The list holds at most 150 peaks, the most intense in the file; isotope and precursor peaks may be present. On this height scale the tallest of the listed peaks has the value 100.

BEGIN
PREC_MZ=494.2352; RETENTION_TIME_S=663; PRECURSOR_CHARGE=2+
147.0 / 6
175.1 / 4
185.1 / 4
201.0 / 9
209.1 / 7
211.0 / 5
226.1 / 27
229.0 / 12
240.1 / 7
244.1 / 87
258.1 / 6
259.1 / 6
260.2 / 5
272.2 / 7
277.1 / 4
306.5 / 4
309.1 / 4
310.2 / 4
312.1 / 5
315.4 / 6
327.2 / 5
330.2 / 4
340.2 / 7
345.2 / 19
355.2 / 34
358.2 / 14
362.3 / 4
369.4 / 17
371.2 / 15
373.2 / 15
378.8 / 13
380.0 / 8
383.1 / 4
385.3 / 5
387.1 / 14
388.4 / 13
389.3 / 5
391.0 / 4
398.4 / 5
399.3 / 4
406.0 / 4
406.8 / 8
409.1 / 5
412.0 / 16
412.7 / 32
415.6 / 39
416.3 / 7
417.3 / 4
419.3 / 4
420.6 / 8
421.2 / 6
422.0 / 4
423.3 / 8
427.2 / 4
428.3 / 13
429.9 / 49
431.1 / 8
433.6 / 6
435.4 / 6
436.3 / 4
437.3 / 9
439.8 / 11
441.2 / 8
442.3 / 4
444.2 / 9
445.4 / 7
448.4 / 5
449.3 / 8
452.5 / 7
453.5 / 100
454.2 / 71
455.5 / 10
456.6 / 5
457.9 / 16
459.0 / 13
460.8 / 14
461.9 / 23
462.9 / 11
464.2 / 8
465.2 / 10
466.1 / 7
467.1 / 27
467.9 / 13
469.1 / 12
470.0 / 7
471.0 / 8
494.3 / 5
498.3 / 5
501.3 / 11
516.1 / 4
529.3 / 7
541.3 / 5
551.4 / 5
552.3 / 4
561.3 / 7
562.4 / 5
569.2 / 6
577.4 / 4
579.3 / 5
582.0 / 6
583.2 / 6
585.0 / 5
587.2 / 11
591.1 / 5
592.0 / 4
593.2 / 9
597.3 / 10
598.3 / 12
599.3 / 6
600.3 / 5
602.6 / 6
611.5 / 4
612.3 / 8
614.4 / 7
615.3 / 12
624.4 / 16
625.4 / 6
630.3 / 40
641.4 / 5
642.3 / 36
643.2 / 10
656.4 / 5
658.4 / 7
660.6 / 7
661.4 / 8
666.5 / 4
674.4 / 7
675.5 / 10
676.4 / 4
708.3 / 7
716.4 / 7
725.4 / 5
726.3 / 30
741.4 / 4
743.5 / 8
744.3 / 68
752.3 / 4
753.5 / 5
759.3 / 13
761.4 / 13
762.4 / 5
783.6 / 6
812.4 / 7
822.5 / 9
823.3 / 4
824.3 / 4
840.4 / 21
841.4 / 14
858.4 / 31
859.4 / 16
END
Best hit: [Formyl]-EAEEKEPK
Estimated confidence: likely
What each peak is: 147.0 is y1 | 201.0 is a2 | 226.1 is y2-18 | 229.0 is b2 | 244.1 is y2 | 340.2 is b3-18 | 358.2 is b3 | 373.2 is y3 | 415.6 is y7^2 | 469.1 is b4-18 | 501.3 is y4 | 597.3 is b5-18 | 598.3 is b5-17 | 599.3 is b5-17 13C | 615.3 is b5 | 630.3 is y5 | 726.3 is b6-18 | 744.3 is b6 | 759.3 is y6

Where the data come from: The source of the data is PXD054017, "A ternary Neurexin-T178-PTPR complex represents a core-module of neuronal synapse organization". The study's record names Mus musculus and Rattus norvegicus. Experimental condition: material: brain membrane fraction; treatment: affinity purification with anti-NRX1-3; method: Orbitrap Elite, CID top10. The digesting enzyme was trypsin. The method of fragmentation was CID. Low-resolution MS/MS; allow 0.5 m/z on fragment masses.